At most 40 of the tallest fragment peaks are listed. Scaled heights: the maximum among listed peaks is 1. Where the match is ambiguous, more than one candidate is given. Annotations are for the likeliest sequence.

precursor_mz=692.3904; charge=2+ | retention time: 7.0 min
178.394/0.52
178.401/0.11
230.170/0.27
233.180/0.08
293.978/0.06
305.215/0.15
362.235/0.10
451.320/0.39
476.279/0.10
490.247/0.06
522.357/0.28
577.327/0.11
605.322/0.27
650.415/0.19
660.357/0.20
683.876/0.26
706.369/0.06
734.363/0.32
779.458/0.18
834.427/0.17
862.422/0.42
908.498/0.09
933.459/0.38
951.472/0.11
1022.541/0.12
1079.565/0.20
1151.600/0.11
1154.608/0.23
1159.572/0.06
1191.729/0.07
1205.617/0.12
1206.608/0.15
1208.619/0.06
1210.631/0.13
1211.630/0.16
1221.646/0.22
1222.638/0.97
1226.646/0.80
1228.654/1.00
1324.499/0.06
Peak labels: 451.320 y1 +K[TMTpro]; 522.357 y2 +A; 650.415 y3 +Q; 779.458 y4 +E; 908.498 y5 +E; 1022.541 y6 +N; 362.235 b1 +[TMTpro]-G; 476.279 b2 +N; 605.322 b3 +E; 734.363 b4 +E; 862.422 b5 +Q; 933.459 b6 +A; 577.327 a3; 706.369 a4; 834.427 a5; 683.876 prec-NH3 2+; 305.215 cleaved tag
Proposed peptide: [TMTpro]-GNEEQAK[TMTpro] (confident, 99%)
Elemental formula: C46[13C]14H100N12[15N]4O20
Precursor mass error: +0.8 ppm
Intensity explained: 38%
Bond coverage: 6 of 6
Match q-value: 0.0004
Protein: NADP-dependent 3-hydroxy acid dehydrogenase (YMR226C, Q05016)
Location: 212-218
Organism: Saccharomyces cerevisiae
Order not fixed by the main ion series: none

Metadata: The biological source of the sample is Saccharomyces cerevisiae. The protease used was trypsin. Tandem mass spectra were obtained by HCD.